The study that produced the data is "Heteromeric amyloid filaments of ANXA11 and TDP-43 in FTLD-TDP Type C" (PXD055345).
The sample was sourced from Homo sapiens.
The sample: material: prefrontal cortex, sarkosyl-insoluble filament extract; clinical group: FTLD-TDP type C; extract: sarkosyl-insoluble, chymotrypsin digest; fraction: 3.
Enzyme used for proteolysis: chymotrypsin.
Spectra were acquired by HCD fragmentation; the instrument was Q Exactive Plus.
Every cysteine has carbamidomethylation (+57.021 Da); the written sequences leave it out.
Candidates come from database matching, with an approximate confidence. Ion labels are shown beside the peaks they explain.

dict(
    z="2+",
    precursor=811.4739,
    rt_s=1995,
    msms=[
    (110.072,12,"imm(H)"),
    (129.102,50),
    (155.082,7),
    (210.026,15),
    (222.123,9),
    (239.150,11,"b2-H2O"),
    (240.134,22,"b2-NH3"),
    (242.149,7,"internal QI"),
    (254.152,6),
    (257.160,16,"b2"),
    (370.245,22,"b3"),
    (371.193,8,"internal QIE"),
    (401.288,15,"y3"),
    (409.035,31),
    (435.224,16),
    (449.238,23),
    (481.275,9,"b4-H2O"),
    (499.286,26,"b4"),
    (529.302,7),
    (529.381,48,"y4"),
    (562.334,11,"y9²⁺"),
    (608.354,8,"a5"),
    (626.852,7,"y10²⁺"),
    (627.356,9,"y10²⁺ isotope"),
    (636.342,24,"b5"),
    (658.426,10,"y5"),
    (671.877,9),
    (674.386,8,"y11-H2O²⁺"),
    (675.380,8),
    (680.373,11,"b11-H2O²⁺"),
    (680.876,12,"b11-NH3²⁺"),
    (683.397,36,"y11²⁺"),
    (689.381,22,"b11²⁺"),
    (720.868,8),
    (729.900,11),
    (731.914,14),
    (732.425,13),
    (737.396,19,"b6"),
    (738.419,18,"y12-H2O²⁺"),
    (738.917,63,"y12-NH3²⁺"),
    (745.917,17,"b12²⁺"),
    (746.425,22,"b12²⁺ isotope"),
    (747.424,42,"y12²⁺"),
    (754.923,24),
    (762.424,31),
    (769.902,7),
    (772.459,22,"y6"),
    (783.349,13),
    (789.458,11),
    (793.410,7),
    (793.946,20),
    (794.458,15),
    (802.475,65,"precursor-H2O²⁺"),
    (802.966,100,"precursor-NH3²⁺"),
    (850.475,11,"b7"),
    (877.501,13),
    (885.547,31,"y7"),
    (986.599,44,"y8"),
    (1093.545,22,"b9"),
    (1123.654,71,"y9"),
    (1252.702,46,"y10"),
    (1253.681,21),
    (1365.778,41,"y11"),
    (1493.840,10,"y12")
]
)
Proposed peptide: KQIEHTLNEKRIL - 0.99
Monoisotopic mass: 1620.9311 Da
Mass error: +1.3 ppm
Bonds covered: 12 of 12
Neutral mass: 1620.933 Da
Stretches of unproven order: none